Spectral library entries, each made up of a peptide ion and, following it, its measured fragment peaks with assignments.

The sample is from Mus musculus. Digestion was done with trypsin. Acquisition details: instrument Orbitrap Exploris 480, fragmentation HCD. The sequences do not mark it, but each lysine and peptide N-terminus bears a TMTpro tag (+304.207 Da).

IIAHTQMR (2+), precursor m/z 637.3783
158.093, int 24 = y1-NH3
175.120, int 225 = y1
179.171, int 34
230.115, int 40
230.172, int 67
233.182, int 37
239.115, int 31
289.135, int 36 = y2-NH3
305.216, int 92 = tag ion
306.161, int 43 = y2
310.153, int 31 = int(AHT)
322.189, int 32 = int(IAH)
370.246, int 44 = b4++
390.306, int 83 = a1
399.183, int 31
411.765, int 60 = b5-H2O++
418.301, int 166 = b1
420.278, int 24
420.771, int 46 = b5++
433.722, int 28
434.221, int 32 = y3
475.795, int 53 = b6-H2O++
485.300, int 32
531.386, int 94 = b2
535.269, int 56 = y4
550.821, int 34
567.830, int 39
578.347, int 29
579.346, int 32
589.843, int 30
594.284, int 30
602.424, int 158 = b3
605.891, int 49
607.362, int 24
628.372, int 40 = p-H2O++
628.865, int 33 = p-NH3++
655.302, int 86 = y5-NH3
672.329, int 90 = y5
711.489, int 32 = a4
726.340, int 63 = y6-NH3
739.485, int 41 = b4
743.366, int 120 = y6
839.429, int 29 = y7-NH3
840.536, int 30 = b5
856.452, int 202 = y7
968.590, int 28 = b6
969.536, int 53
1023.554, int 29
1041.572, int 41
1042.573, int 55
1044.583, int 59
1049.633, int 26
1094.598, int 43
1095.583, int 155
1100.593, int 81
1111.611, int 187
1112.610, int 791
1113.610, int 1000
1118.626, int 457
1140.608, int 40
1141.605, int 62
1143.612, int 58
1145.619, int 28
1146.622, int 29
Reliability: 99%

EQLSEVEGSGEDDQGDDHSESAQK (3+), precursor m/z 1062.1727
138.056, int 103
190.109, int 113
225.100, int 90 = int(HS)
230.172, int 384
253.095, int 153 = int(DH)
305.216, int 388 = tag ion
388.291, int 167
434.260, int 638 = b1
451.323, int 751 = y1
545.799, int 320 = y7++
562.320, int 635 = b2
562.356, int 169 = y2-NH3
579.383, int 531 = y2
647.410, int 171 = a3
650.420, int 521 = y3
675.405, int 666 = b3
689.336, int 180 = y10++
735.848, int 90
737.453, int 1000 = y4
744.855, int 391 = y11-NH3++
753.366, int 148 = y11++
762.436, int 423 = b4
810.881, int 286 = y12++
863.485, int 125 = a5
866.496, int 398 = y5
868.397, int 147 = y13++
873.471, int 158 = b5-H2O
891.481, int 826 = b5
935.470, int 114
935.524, int 128 = y6-H2O
953.529, int 907 = y6
964.599, int 113
990.551, int 644 = b6
1014.598, int 108
1019.537, int 100
1033.456, int 140 = y17++
1050.490, int 104
1056.166, int 194 = p-H2O+++
1056.499, int 423 = p-NH3+++
1090.590, int 217 = y7
1097.978, int 118 = y18++
1102.491, int 96
1116.484, int 92 = b18++
1116.989, int 190 = b18++ M+1
1119.594, int 600 = b7
1176.617, int 128 = b8
1205.616, int 117 = y8
1216.021, int 119 = b20-NH3++
1224.526, int 185 = b20++
1256.047, int 89
1259.540, int 152
1263.647, int 176 = b9
1320.661, int 124 = b10
1333.587, int 102
1377.667, int 257 = y10
1449.721, int 171 = b11
1465.641, int 118
1504.173, int 101
1506.181, int 166
1512.682, int 145
1514.184, int 185
1564.745, int 187 = b12
1679.777, int 151 = b13
1979.883, int 95 = b16
Reliability: 99%